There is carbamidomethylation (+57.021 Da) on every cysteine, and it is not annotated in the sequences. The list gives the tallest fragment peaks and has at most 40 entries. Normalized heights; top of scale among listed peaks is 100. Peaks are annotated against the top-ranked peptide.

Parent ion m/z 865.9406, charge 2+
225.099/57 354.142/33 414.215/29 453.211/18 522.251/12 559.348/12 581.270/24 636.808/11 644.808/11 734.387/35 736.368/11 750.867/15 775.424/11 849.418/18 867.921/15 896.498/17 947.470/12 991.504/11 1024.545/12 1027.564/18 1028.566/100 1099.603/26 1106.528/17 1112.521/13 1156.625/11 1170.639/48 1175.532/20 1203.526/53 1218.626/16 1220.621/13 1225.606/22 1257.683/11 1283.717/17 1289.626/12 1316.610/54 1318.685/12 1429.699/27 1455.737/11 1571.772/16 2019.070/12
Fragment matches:
y10 1218.63
b3 414.22
First choice: LYHVITTYEPYFGK
Match confidence: 0.60
Runners-up: -
Precursor neutral mass: 1729.867 Da

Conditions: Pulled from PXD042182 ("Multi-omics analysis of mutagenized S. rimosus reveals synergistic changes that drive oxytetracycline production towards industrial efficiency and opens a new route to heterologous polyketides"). Sample source (organism): Streptomyces rimosus subsp. rimosus. Multi-omics comparison of wild-type Streptomyces rimosus with a classical-mutagenesis oxytetracycline hyperproducer, and a derivative in which the oxytetracycline cluster was deleted, grown in mannitol minimal medium. Label-free proteomes were taken during the oxytetracycline production phase (24 h) in biological triplicates. The runs here are MaxQuant peak-list partitions that each contain spectra from all samples. Sample conditions: material: cells. Digestion of the proteins employed trypsin. Data were collected on Q Exactive HF. Peaks come from MaxQuant's processed lists, in which most multiply charged fragments are given as 1+.